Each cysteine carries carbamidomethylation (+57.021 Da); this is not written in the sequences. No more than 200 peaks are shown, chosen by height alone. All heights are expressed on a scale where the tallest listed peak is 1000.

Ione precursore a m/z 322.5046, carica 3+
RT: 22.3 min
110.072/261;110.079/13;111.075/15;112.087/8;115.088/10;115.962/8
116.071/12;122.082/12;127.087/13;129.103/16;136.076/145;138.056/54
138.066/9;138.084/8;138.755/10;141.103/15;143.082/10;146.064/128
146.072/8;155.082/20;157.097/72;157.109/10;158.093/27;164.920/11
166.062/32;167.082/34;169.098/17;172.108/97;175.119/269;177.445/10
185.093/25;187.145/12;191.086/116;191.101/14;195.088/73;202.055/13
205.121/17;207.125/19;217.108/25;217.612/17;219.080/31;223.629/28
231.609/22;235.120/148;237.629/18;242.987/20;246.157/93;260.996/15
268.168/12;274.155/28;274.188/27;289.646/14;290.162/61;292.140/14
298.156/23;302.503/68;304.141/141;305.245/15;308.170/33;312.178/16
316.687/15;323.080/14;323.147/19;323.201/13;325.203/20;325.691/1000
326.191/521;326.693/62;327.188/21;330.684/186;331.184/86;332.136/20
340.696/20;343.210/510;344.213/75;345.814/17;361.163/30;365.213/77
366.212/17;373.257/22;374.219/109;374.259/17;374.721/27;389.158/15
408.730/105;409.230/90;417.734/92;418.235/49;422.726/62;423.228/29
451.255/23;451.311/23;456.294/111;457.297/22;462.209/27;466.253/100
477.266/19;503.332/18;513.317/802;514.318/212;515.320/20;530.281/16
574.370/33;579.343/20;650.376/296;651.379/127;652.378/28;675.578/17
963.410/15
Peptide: MSPHGLPAR (0.99)
Molecular formula: C41H68N14O11S | Theoretical neutral mass: 964.4913 Da | Explained intensity: 73% | Bonds covered: 8 of 8 | From protein: Metastasis-associated protein MTA1 (MTA1, Q13330) | Position in protein: 448-456 | Protein's organism: Homo sapiens | Observed mass: 964.492 Da | Order taken from the database: none
Peak identities:
- 110.07: imm(H)
- 111.08: imm(H) isotope
- 112.09: imm(R-NH3)
- 141.10: internal-PA-CO
- 157.10: internal-SP-CO
- 157.11: y1-H2O
- 158.09: y1-NH3
- 167.08: internal-SP-H2O
- 169.10: internal-PA
- 172.11: y3++
- 175.12: y1
- 185.09: internal-SP
- 191.09: a2
- 195.09: internal-HG
- 207.13: internal-PH-CO
- 219.08: b2
- 235.12: internal-PH
- 246.16: y2
- 268.17: internal-GLP
- 292.14: internal-PHG
- 308.17: internal-HGL
- 325.69: y6++
- 326.19: y6++ isotope
- 326.69: y6++ 2nd isotope
- 343.21: y3
- 344.21: y3 isotope
- 374.22: y7++
- 374.72: y7++ isotope
- 408.73: y8-H2O++
- 409.23: y8-H2O++ isotope
- 417.73: y8++
- 418.24: y8++ isotope
- 456.29: y4
- 457.30: y4 isotope
- 513.32: y5
- 514.32: y5 isotope
- 515.32: y5 2nd isotope
- 650.38: y6
- 651.38: y6 isotope
- 652.38: y6 2nd isotope

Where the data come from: Source species: Homo sapiens. Fragmentation | HCD.